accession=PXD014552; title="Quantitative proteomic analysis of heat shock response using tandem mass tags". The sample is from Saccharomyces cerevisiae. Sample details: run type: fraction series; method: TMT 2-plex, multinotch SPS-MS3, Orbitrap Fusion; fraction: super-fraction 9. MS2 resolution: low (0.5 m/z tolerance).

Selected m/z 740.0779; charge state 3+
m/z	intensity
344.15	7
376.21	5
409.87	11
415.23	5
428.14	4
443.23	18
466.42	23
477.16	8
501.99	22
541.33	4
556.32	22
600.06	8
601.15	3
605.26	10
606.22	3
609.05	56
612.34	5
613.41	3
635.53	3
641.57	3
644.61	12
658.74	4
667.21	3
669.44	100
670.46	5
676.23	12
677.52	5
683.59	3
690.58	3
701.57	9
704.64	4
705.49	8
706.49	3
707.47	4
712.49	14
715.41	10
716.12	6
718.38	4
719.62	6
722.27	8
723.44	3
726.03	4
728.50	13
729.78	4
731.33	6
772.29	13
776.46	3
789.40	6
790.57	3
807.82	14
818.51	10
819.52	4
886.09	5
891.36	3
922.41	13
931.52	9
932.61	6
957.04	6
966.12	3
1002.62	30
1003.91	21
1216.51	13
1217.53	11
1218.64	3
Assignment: (+229.16)-YALQLLAPC(+57.02)GILAQTSNR (confidence 99%)
PTMs: a TMT 6/10/11-plex tag on the N-terminus and carbamidomethylation on C9 | Formula: C95[13C]4H165N26[15N]O28S | Calculated mass: 2217.2143 Da | Error: -1.1 ppm | Protein match: RuvB-like protein 1 (RVB1, Q03940) | Order taken from the database: Y1-Q4, P8-I11, S16-R18
Fragment annotation: y3 376.21 | b5 2+ 409.87 | b6 2+ 466.42 | y4 477.16 | b7 2+ 501.99 | y5 605.26 | y5 13C 606.22 | y11 2+ 609.05 | y12 2+ 644.61 | y6 676.23 | b4 705.49 | b11 2+ 715.41 | b12 2+ or y7-NH3 772.29 | y7 789.40 | y7 13C 790.57 | b13 2+ 807.82 | b5 818.51 | b5 13C 819.52 | b15 2+ 922.41 | b6 931.52 | b6 13C 932.61 | b7 1002.62 | y11 1216.51 | y11 13C 1217.53